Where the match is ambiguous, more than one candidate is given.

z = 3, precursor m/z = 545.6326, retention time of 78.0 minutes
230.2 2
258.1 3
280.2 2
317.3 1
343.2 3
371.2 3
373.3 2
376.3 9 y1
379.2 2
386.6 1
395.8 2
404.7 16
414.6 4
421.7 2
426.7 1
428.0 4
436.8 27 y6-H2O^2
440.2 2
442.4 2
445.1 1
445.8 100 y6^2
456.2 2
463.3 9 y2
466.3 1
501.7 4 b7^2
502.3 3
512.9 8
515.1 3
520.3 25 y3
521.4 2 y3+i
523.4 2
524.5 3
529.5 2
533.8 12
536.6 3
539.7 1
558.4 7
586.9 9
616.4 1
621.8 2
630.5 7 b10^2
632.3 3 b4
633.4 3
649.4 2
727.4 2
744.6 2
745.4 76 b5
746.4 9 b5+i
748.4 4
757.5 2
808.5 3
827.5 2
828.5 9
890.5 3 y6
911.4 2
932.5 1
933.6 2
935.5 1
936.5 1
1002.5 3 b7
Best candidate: (+229.16)-DTEGIPC(+57.02)LGSK(+229.16), 99%
Precursor mass error: +0.5 ppm | Bond coverage: 6 of 10 | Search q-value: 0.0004 | Source protein: DNA nucleotidylexotransferase (DNTT, P04053) | Residues: 210-220 | Measured neutral mass: 1633.876 Da

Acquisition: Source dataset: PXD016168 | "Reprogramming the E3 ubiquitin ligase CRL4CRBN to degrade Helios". Sample: Homo sapiens. Digested with trypsin. MS2 spectra: CID, acquired on Orbitrap Fusion Lumos. MS2 resolution: low (0.5 m/z tolerance).